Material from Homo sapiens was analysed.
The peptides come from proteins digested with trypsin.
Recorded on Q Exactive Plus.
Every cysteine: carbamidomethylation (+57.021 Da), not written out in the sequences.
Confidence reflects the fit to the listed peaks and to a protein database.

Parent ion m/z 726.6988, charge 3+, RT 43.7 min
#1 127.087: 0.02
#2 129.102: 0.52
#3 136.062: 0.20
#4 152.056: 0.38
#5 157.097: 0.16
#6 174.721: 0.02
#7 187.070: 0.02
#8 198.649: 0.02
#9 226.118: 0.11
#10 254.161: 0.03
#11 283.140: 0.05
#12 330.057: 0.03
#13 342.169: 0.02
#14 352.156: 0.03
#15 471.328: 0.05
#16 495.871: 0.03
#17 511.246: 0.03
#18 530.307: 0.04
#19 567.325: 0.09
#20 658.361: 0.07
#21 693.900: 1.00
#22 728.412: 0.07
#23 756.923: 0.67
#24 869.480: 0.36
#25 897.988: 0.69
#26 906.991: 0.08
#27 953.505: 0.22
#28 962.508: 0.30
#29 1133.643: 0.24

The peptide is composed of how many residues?
20 residues.

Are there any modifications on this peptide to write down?
Yes, the peptide bears phosphorylation on S8.

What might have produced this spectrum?
1. GVEGPQGS[+79.9663]PRPPAPIQQLNR [confident]

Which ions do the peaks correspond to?
y4 at 530.31; y5 at 658.36; y10 at 1133.64; y10++ at 567.33; y12++ at 693.90; b2 at 157.10; y13-H3PO4++ at 728.41; y14-H3PO4++ at 756.92; y16-H3PO4++ at 869.48; y17-H3PO4++ at 897.99; y18-H3PO4++ at 962.51; b19-H3PO4++ at 953.51; a2 at 129.10; EG internal at 187.07; PQ internal at 226.12; PR internal at 254.16; GPQ internal at 283.14

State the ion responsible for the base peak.
m/z 693.900, ion y12++, the last 12 residues (PRPPAPIQQLNR), charge 2+.

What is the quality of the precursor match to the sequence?
The calculated m/z is 726.6987, so the error is +0.1 ppm.

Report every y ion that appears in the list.
y4, y5, y10 and y12.